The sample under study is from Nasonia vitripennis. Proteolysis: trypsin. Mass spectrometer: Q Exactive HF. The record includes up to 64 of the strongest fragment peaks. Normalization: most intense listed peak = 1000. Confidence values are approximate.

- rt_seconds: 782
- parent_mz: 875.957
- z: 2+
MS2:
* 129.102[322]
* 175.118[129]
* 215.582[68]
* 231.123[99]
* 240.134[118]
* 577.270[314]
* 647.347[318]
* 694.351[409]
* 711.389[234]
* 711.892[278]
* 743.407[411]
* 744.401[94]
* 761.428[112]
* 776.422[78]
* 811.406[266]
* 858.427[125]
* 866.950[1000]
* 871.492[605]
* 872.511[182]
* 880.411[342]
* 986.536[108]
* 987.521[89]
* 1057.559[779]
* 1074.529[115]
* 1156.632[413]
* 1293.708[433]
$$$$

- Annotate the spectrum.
  y1 175.118 | b5-H2O 577.270 | y11++ 647.347 | b6 694.351 | y12++ 711.389 | y12++ 13C 711.892 | y6 743.407 | p-H2O++ 866.950 | y7 871.492 | b8 880.411 | y8 986.536 | y9 1057.559 | y10 1156.632 | y11 1293.708

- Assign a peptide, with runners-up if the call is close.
  EAEKHVADKPQEITR
P(correct): 0.99

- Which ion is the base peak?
  The signal at m/z 866.950 corresponds to p-H2O++, namely the whole peptide after loss of water.

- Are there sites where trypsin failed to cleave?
  Total missed: 1 (after K4).

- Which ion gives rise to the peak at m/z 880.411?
  m/z 880.411 represents b8, namely the first 8 residues (EAEKHVAD), charge 1+.

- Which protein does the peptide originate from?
  Uncharacterized protein (A0A7M7LJU2), residues 244 to 258.